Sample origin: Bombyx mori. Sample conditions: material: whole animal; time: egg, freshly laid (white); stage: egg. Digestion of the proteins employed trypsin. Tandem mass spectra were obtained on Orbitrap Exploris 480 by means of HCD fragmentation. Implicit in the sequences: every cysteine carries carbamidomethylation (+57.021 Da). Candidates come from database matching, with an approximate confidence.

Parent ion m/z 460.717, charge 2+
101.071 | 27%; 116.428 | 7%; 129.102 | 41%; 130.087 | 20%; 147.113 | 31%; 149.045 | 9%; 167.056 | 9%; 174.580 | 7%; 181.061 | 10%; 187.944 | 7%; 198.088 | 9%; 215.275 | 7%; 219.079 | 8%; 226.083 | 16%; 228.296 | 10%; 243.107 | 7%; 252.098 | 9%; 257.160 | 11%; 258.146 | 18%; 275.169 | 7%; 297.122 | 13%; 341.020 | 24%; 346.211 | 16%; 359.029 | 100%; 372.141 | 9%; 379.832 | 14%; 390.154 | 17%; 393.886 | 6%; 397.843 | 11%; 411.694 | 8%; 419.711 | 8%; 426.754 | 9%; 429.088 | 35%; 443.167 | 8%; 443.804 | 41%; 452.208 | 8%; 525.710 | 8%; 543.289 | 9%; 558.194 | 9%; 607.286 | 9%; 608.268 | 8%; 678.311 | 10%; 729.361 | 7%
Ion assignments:
147.113: y1 +K
275.169: y2 +Q
346.211: y3 +A
607.286: y5 +M[Oxidation]N
678.311: y6 +A
243.107: b2 +QN
129.102: y1-18
130.087: y1-17
257.160: y2-18
258.146: y2-17
543.289: y5-64
226.083: b2-17
297.122: b3-17
443.167: b4-18
558.194: b5-17
101.071: a1
452.208: p-17^2+
Putative IDs:
1) QNAM[Oxidation]NAQK (99%)
Mods: oxidation on M4; Share of listed intensity explained: 39%; Backbone bonds with an ion: 5 of 7; Observed mass: 919.419 Da; Stretches of unproven order: Q1-N2, M4-N5